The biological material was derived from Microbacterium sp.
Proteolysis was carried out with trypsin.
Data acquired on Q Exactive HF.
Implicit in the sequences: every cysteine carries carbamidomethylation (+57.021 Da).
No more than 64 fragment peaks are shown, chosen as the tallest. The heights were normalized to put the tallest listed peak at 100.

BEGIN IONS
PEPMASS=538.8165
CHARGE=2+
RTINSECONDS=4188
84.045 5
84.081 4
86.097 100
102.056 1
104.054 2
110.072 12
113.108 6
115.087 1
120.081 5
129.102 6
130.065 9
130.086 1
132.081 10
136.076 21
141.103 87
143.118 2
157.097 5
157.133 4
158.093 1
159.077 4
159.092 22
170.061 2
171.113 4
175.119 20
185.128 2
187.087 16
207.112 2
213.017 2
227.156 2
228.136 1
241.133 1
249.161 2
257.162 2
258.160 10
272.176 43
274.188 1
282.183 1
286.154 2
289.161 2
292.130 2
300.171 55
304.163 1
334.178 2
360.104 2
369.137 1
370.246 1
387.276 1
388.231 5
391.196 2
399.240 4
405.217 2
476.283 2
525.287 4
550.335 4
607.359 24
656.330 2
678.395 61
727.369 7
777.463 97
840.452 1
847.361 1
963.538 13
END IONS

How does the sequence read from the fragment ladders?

With m/z 538.8165 and charge 2+, the precursor has a neutral mass of 1075.618 Da.

Here is the y series, read from the C-terminus and starting from water plus a proton (19.018):
y1 175.119: +156.101 = R
y2 274.188: +99.069 = V
y3 387.276: +113.088 = L/I
y4 550.335: +163.059 = Y
y5 607.359: +57.024 = G
y6 678.395: +71.036 = A
y7 777.463: +99.068 = V
y8 963.538: +186.075 = W
Beyond the last y ion, up to the whole peptide (MH+): 113.09 = L/I

Take a proton (1.007) as the start and read the b series from the N-terminus:
b2 300.171: +299.164 = a gap that could be L/I + W
b3 399.240: +99.069 = V

Answer: the peptide is IWVAGYIVR, with calculated mass 1075.618 Da. Caveat: nothing in these steps tells L from I.

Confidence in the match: 99%
Annotated peaks: 86.097 [immonium L/I]; 136.076 [immonium Y]; 143.118 [int(VA-28)]; 158.093 [y(1)-17]; 159.092 [immonium W]; 171.113 [int(VA)]; 175.119 [y(1)]; 228.136 [int(VAG)]; 257.162 [y(2)-17]; 258.160 [int(WV-28)]; 272.176 [a(2)]; 274.188 [y(2)]; 286.154 [int(WV)]; 292.130 [int(AGY)]; 300.171 [b(2)]; 334.178 [int(GYI)]; 370.246 [y(3)-17]; 387.276 [y(3)]; 391.196 [int(VAGY)]; 399.240 [b(3)]; 405.217 [int(AGYI)]; 550.335 [y(4)]; 607.359 [y(5)]; 678.395 [y(6)]; 777.463 [y(7)]; 963.538 [y(8)]